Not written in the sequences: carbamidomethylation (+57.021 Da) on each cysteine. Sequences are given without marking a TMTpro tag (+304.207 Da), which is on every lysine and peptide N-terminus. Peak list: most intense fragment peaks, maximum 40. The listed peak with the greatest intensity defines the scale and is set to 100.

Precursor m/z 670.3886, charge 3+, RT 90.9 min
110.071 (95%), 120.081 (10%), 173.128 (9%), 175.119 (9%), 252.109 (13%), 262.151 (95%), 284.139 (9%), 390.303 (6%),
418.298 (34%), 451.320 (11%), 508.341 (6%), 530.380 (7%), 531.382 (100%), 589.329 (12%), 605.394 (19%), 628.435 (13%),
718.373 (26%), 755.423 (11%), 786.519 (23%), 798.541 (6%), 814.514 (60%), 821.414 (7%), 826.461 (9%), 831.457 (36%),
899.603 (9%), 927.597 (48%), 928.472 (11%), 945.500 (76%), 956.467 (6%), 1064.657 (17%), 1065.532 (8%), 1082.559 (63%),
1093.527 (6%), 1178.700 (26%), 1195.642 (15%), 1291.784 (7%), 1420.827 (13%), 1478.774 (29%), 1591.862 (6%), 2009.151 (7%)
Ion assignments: {"175.12": "y1 +R", "262.15": "y2 +S", "589.33": "y5 +LVD", "718.37": "y6 +E", "831.46": "y7 +I", "945.50": "y8 +N", "1082.56": "y9 +H", "1195.64": "y10 +L", "1478.77": "y12 +PW", "1591.86": "y13 +L", "418.30": "b1 +L", "531.38": "b2 +L", "628.44": "b3 +P", "814.51": "b4 +W", "927.60": "b5 +L", "1064.66": "b6 +H", "1178.70": "b7 +N", "1291.78": "b8 +I", "1420.83": "b9 +E", "928.47": "y8-NH3", "1065.53": "y9-NH3", "390.30": "a1", "786.52": "a4", "899.60": "a5", "2009.15": "prec", "252.11": "internal-HN", "284.14": "internal-PW", "110.07": "imm H"}
Suggested sequence: LLPWLHNIELVDSR (prob. 0.99)
PTMs: only the fixed ones
Error: +0.5 ppm
Matched intensity: 89%
Bond coverage: 11 of 13
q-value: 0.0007
Protein match: FRY microtubule binding protein (Fry, A0A096MKB4)
Protein positions: 1404-1417
Precursor neutral mass: 2008.144 Da
Termini: one end was not made by the enzyme
Order taken from the database: L10-D12

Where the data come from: Species: Rattus norvegicus. Sample conditions: material: hippocampus; time: young adult (8 weeks old at start); tmt mix: ethanol gavage and water gavage rats; fraction: 19. For digestion, trypsin was used. MS used: Q Exactive HF.